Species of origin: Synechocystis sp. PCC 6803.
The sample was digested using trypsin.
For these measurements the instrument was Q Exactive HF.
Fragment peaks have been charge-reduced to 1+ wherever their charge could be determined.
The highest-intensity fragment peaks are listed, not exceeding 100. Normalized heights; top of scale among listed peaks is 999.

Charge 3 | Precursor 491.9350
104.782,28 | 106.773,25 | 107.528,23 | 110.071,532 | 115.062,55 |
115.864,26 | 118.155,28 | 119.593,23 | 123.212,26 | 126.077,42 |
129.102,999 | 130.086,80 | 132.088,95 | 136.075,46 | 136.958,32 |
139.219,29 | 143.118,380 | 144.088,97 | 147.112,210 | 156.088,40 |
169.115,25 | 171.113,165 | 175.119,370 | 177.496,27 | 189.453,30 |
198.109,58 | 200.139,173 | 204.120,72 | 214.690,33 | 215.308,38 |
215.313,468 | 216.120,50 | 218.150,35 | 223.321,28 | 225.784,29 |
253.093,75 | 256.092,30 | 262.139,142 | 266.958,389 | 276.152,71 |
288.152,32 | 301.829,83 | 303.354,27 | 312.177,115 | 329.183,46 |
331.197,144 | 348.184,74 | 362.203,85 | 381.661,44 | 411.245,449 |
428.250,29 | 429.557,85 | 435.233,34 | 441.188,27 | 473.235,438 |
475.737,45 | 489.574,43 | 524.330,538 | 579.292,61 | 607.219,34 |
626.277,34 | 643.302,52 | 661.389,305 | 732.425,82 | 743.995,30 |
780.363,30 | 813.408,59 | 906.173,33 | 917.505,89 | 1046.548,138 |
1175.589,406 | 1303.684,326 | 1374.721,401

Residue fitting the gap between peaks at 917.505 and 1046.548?
The gap amounts to 129.043; the matching residue is glutamate (E) at residue mass 129.043.

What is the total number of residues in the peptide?
13 residues in total.

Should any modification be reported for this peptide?
No.

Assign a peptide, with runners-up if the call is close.
1. VAKEENAAHIVHR, probability 0.99

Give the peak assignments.
imm. H: 110.071
a2: 143.118
b2: 171.113
y1: 175.119
internal AK: 200.139
y2: 312.177
internal AKE: 329.183
y5^2: 331.197
y3: 411.245
b4: 428.250
y11^3: 435.233
b9^2: 475.737
y4: 524.330
y10-H2O^2: 579.292
y5: 661.389
y6: 732.425
b8: 813.408
y8: 917.505
y9: 1046.548
y10: 1175.589
y11: 1303.684
y12: 1374.721